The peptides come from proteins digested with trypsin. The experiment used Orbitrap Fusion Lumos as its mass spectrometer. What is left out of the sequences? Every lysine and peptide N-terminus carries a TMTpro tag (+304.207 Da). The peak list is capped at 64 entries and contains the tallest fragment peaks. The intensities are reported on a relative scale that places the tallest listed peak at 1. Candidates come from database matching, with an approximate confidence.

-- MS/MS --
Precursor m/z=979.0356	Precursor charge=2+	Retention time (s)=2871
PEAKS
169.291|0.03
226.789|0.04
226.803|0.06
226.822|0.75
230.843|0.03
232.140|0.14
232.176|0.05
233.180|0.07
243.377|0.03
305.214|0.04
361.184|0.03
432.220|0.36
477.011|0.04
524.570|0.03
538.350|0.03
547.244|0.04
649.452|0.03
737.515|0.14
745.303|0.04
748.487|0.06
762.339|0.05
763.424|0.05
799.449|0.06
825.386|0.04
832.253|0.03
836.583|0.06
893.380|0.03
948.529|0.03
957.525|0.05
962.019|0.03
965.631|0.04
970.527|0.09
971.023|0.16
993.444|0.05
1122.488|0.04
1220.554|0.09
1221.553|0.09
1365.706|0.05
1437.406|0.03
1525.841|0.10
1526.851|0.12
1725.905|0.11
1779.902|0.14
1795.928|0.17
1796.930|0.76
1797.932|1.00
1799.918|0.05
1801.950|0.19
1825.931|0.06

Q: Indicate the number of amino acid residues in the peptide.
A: A total of 12 residues.

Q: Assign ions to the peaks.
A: y2 +GR 232.140; y3 +E 361.184; y4 +A 432.220; y5 +D 547.244; y7 +NT 762.339; y8 +M 893.380; y11 +VEV 1220.554; b1 +K 737.515; b2 +V 836.583; b3 +E 965.631; b8 1525.841; b8^2 763.424; b10 +AE 1725.905; y7-NH3 745.303; p-NH3^2 970.527; cleaved tag 305.214; p-NH3^2 13C 971.023; y11 13C 1221.553; b8 13C 1526.851

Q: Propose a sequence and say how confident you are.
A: KVEVMNTDAEGR
ID confidence: 99%

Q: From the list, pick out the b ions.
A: b1, b2, b3, b8 and b10.

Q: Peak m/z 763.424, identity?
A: The peak at m/z 763.424 is assigned to b8^2, which represents the first 8 residues (KVEVMNTD), charge 2+.